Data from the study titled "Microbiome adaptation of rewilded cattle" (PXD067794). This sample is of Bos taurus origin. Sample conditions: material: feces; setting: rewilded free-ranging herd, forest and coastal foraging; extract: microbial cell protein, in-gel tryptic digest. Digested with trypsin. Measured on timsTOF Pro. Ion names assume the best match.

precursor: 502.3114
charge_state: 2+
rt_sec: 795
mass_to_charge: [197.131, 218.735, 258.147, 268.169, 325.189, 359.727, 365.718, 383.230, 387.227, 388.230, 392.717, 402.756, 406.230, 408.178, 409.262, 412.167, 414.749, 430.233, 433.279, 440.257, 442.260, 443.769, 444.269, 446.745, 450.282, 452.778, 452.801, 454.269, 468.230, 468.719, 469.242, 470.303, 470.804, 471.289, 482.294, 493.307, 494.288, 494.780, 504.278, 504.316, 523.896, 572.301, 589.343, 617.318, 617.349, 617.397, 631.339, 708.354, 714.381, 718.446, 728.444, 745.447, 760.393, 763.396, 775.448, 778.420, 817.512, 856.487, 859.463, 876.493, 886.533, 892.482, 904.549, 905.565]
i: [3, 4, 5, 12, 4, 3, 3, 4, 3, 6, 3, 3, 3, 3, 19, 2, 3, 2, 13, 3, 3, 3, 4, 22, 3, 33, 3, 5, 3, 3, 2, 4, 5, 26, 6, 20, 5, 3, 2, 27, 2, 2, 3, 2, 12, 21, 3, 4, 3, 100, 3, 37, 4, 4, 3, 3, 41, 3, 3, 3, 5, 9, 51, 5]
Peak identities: 433.28 y4, 504.32 y5 +A, 617.40 y6 +L, 718.45 y7 +T, 359.73 y7++, 817.51 y8 +V, 409.26 y8++, 904.55 y9 +S, 452.78 y9++, 387.23 b4, 886.53 y9-H2O, 443.77 y9-H2O++, 444.27 y9-NH3++, 268.17 b3-H2O, 482.29 b5-H2O, 493.31 parent-H2O++
Best candidate: VSVTLAGTKK, near certain, 99%
Mods: none; Elemental formula: C44H82N12O14; Monoisotopic mass: 1002.6073 Da; Precursor error: +0.9 ppm; Intensity explained: 59%; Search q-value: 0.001; Organism: Bos taurus; Neutral mass: 1002.608 Da; Order not shown by the fragments: G7-K10